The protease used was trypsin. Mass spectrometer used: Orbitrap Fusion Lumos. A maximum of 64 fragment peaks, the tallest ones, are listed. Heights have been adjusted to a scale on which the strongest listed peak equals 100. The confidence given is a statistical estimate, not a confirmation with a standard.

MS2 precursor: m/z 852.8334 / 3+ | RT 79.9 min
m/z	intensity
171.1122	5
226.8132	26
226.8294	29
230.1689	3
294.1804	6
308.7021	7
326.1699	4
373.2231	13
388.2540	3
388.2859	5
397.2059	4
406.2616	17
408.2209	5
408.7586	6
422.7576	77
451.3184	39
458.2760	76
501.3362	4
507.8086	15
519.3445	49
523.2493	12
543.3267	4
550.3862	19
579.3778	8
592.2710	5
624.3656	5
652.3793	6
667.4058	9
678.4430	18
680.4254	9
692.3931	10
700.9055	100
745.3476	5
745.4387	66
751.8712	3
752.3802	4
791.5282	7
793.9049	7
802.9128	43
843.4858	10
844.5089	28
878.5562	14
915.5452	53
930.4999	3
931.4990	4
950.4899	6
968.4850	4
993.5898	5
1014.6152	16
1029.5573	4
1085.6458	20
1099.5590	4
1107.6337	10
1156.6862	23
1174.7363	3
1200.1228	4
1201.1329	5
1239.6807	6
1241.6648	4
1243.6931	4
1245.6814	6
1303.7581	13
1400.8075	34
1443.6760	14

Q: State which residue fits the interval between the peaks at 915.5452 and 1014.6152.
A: The residue mass of valine (V) is 99.0684, which matches the gap of 99.0700.

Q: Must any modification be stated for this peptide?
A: Yes, record a TMTpro tag on the N-terminus and a TMTpro tag on K19.

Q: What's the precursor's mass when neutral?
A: (m/z − 1.00728) × 3 = 2555.478 Da.

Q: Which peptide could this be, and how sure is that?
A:
1. (+304.21)-TIPEVAVAAPPVNDSLQVK(+304.21) (0.99)

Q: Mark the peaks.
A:
- y1, 451.3184
- y2, 550.3862
- y3, 678.4430
- y4, 791.5282
- y5, 878.5562
- y6, 993.5898
- y7, 1107.6337
- y9, 1303.7581
- y9^2, 652.3793
- y10, 1400.8075
- y10^2, 700.9055
- b1, 406.2616
- b2, 519.3445
- b4, 745.4387
- b5, 844.5089
- b6, 915.5452
- b7, 1014.6152
- b8, 1085.6458
- b9, 1156.6862
- y10-NH3^2, 692.3931
- b2-H2O, 501.3362
- int VA, 171.1122
- int PPV, 294.1804
- int PEV, 326.1699
- int PEVA, 397.2059
- int PPVN, 408.2209
- int PPVND, 523.2493

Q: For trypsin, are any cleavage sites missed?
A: No missed cleavages.

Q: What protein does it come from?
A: Peptidase, M16 family (Bd1078, Q6MNZ4), residues 258 to 276.